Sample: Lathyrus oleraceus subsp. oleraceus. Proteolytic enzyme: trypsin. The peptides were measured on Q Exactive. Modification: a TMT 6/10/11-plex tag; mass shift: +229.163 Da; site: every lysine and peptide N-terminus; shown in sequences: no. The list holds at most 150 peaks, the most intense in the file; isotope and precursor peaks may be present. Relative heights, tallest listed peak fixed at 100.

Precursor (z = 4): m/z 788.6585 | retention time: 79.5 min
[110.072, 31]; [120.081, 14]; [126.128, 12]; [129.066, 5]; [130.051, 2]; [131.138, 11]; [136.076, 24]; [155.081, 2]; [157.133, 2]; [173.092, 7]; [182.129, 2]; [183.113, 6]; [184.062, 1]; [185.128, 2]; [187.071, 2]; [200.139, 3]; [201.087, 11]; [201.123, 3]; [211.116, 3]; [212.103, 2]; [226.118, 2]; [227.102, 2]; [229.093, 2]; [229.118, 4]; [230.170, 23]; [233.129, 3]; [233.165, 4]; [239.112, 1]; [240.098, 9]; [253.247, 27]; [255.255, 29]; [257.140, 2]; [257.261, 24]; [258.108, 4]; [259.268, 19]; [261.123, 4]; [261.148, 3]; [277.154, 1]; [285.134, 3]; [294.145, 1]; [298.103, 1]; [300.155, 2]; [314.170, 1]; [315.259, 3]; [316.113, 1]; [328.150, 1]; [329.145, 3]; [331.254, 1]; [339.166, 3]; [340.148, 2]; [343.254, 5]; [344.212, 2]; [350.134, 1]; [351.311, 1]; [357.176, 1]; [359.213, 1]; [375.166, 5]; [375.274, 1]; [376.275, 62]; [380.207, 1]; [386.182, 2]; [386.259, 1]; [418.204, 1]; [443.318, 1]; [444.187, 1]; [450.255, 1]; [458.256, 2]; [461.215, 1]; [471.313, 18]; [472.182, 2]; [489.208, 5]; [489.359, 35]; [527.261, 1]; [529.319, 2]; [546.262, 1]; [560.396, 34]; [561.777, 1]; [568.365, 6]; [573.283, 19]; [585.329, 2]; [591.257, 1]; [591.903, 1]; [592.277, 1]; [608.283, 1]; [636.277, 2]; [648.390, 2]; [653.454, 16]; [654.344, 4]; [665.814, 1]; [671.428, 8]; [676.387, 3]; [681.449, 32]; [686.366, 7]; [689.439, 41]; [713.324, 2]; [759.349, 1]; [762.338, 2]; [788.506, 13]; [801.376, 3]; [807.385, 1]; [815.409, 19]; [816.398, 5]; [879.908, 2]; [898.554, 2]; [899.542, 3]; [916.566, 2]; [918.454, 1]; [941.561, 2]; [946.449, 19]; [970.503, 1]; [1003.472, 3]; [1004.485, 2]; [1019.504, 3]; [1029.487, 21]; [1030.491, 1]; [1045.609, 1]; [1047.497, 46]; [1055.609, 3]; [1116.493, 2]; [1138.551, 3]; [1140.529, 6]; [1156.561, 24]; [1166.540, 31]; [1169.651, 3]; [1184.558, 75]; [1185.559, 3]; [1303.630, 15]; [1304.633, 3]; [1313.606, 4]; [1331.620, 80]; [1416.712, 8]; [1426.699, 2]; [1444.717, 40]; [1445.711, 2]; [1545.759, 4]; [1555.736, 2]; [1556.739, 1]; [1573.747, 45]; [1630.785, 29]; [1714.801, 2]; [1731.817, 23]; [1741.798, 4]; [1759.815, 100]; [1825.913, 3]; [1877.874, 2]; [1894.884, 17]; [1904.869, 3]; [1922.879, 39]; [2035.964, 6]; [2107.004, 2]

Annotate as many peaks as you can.
376.275	y(1)
489.359	y(2)
560.396	y(3)
689.439	y(4)
916.566	y(6)
1045.609	y(7)
344.212	b(1)
458.256	b(2)
573.283	b(3)
686.366	b(4)
815.409	b(5)
946.449	b(6)
1047.497	b(7)
1184.558	b(8)
1331.620	b(9)
1444.717	b(10)
1573.747	b(11)
1630.785	b(12)
1759.815	b(13)
1922.879	b(14)
2035.964	b(15)
2107.004	b(16)
671.428	y(4)-H2O
898.554	y(6)-H2O
899.542	y(6)-NH3
1029.487	b(7)-H2O
1166.540	b(8)-H2O
1313.606	b(9)-H2O
1426.699	b(10)-H2O
1555.736	b(11)-H2O
1741.798	b(13)-H2O
1904.869	b(14)-H2O
918.454	a(6)
1019.504	a(7)
1156.561	a(8)
1303.630	a(9)
1416.712	a(10)
1545.759	a(11)
1731.817	a(13)
1894.884	a(14)
157.133	internal-LA-CO
173.092	internal-AE-CO
185.128	internal-LA
187.071	internal-EG
201.087	internal-AE
201.123	internal-DL-CO
229.118	internal-DL
239.112	internal-TH
240.098	internal-EQ-H2O
257.140	internal-HF-CO
258.108	internal-EQ
277.154	internal-YL
285.134	internal-HF
298.103	internal-EGE-H2O
300.155	internal-IEG
314.170	internal-LAE
316.113	internal-EGE
329.145	internal-AEQ
339.166	internal-EQV-H2O
350.134	internal-GEY
357.176	internal-EQV
386.182	internal-THF
527.261	internal-HFIE
110.072	imm H
120.081	imm F
136.076	imm Y
230.170	cleaved tag
126.128	tag reporter
131.138	tag reporter
1030.491	b(7)-H2O 13C
1185.559	b(8) 13C
1304.633	a(9) 13C
1445.711	b(10) 13C
1556.739	b(11)-H2O 13C

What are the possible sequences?
  NNDLEMTHFIEGEYLAEQVEAIK - very high

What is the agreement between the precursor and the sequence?
By calculation the m/z is 788.6560, which means an error of +3.2 ppm.

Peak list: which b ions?
b1, b2, b3, b4, b5, b6, b7, b8, b9, b10, b11, b12, b13, b14, b15 and b16.